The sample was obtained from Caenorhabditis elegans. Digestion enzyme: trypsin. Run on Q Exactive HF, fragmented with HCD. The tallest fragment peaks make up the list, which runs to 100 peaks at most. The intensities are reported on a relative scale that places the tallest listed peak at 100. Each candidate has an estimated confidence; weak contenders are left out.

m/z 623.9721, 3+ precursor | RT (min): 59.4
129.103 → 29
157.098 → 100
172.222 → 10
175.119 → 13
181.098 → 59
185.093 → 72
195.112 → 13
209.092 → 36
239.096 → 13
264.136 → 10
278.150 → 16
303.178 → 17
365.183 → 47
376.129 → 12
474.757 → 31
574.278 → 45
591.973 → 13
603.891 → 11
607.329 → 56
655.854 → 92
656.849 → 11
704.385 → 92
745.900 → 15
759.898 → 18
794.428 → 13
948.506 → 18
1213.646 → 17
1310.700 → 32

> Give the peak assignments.
175.119: y1
303.178: y2
794.428: y6
948.506: y8
474.757: y8(2+)
1213.646: y11
607.329: y11(2+)
1310.700: y12
655.854: y12(2+)
704.385: y13(2+)
185.093: b2
745.900: y14-98(2+)
264.136: b3-18
365.183: b4-98
157.098: a2
195.112: int. PP
376.129: int. PPT[+79.9663]

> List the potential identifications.
SPPT[+79.9663]PPPPAPGPHKEQR
Conf.: 0.98